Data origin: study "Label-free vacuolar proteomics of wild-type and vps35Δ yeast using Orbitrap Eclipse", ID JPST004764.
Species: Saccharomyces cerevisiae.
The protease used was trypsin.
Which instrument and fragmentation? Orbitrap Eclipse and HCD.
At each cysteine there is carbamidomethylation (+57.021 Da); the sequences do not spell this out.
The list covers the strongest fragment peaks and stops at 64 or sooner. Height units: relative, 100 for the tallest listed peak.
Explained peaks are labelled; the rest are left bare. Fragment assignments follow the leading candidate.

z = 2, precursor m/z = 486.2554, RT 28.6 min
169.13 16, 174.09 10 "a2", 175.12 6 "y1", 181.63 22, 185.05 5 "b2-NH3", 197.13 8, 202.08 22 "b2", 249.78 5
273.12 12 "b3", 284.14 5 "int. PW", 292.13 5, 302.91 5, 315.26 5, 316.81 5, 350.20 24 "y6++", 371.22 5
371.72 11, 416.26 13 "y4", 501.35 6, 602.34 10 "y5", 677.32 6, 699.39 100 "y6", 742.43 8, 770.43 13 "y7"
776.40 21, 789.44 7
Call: NSAPWGLAR [very high, 99%]
PTMs: none | Error: -2.3 ppm | Bond coverage: 5 of 8 | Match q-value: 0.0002 | Protein: Cerevisin (PRB1, P09232) | Residues: 286-294 | Taxon: Saccharomyces cerevisiae | Order not fixed by the main ion series: N1-S2, G6-A8